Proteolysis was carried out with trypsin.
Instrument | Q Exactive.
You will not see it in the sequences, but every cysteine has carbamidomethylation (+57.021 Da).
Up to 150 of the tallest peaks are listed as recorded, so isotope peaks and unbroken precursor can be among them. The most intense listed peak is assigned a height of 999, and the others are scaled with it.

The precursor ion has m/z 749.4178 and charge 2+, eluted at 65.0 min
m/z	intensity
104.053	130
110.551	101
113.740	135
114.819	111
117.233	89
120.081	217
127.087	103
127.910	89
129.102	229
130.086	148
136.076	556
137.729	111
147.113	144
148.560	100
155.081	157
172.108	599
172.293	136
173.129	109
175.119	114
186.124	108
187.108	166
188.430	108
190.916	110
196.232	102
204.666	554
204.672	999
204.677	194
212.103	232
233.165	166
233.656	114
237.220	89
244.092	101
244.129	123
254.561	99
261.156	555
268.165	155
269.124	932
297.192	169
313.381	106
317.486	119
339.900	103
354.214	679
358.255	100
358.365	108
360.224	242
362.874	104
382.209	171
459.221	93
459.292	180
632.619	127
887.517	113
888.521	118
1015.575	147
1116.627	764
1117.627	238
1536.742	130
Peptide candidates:
* GGPGITQSDLLVVNK	99%
Mods: none | Molecular formula: C65H112N18O22 | Precursor error: +0.8 ppm | Bond coverage: 9 of 14 | Precursor neutral mass: 1496.821 Da
What each peak is:
- y1-H2O, 129.102
- y1-NH3, 130.086
- y1, 147.113
- b3, 212.103
- y2-NH3, 244.129
- y2, 261.156
- PGI internal, 268.165
- b4, 269.124
- a5, 354.214
- y3, 360.224
- b5, 382.209
- y4, 459.292
- y8, 887.517
- y8 M+1, 888.521
- y9, 1015.575
- y10, 1116.627
- y10 M+1, 1117.627